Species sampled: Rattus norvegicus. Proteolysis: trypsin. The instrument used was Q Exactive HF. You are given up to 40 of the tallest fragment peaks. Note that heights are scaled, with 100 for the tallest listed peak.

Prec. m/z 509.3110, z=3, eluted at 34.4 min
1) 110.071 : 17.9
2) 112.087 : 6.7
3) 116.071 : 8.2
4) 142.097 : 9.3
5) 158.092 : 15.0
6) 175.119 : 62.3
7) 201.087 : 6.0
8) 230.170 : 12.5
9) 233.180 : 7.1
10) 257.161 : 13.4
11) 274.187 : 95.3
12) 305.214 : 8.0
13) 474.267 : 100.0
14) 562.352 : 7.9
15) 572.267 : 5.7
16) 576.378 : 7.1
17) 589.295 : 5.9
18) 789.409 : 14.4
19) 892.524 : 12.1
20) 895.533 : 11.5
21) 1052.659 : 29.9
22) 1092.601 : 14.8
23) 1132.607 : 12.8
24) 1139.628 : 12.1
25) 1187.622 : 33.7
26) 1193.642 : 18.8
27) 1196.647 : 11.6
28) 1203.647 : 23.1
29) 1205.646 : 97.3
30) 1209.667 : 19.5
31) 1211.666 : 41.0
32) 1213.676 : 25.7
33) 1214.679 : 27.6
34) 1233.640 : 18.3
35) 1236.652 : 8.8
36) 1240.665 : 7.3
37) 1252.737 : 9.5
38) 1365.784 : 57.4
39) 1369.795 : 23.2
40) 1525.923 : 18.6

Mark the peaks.
112.087 = R-NH3 immonium, 158.092 = y1-NH3, 175.119 = y1, 257.161 = y2-NH3, 274.187 = y2, 305.214 = intact tag, 474.267 = y4, 562.352 = b5 2+, 572.267 = y5-NH3, 589.295 = y5, 789.409 = y7, 1052.659 = b4, 1252.737 = b6, 1525.923 = prec

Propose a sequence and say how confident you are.
- (+304.21)-K(+304.21)SIDAEVR [99%]

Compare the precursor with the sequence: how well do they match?
With a calculated m/z of 509.3113, the error comes to -0.6 ppm.

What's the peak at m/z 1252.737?
mz=1252.737; ion=b6; description=the first 6 residues (KSIDAE), charge 1+

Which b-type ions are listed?
b4, b5 and b6.

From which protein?
Plakophilin 4 (Pkp4, F1M2K6), residues 580 to 587 (other genes whose proteins hold it: 1).